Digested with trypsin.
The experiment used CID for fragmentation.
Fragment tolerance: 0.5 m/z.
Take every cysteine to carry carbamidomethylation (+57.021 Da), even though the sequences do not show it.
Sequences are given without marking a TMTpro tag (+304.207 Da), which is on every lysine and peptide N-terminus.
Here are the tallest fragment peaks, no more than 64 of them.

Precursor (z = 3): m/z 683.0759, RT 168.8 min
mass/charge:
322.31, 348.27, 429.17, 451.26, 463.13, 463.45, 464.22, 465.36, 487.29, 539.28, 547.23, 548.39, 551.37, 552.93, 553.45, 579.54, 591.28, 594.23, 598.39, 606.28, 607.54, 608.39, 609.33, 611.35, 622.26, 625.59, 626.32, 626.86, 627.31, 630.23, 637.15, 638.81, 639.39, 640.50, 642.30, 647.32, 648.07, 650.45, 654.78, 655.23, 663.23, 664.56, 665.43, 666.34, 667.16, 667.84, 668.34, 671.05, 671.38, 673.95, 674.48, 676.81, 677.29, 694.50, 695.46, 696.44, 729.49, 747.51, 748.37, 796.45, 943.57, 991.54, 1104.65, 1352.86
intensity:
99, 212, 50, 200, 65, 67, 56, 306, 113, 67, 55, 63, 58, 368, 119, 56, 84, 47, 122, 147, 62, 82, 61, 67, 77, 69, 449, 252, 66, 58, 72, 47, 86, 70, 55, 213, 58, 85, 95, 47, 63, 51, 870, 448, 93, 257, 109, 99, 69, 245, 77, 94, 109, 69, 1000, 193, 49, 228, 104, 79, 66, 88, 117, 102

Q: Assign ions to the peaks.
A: y1 +K 451.26; y2 +F 598.39; y3 +P 695.46; y3^2 348.27; y4 +T 796.45; y5 +F 943.57; b4 747.51; b6 +PF 991.54; b7 +L 1104.65; b7^2 552.93; b8^2 +F 626.32; b9 +T 1352.86; b9^2 676.81; b4-H2O 729.49; b6-H2O^2 487.29; b9-H2O^2 667.84; y3+i 696.44; b4+i 748.37

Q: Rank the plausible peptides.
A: EVTLPFLFTPFK
Reliability: secure

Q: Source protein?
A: GPI ethanolamine phosphate transferase 1 (PIGN, O95427), residues 380 to 391.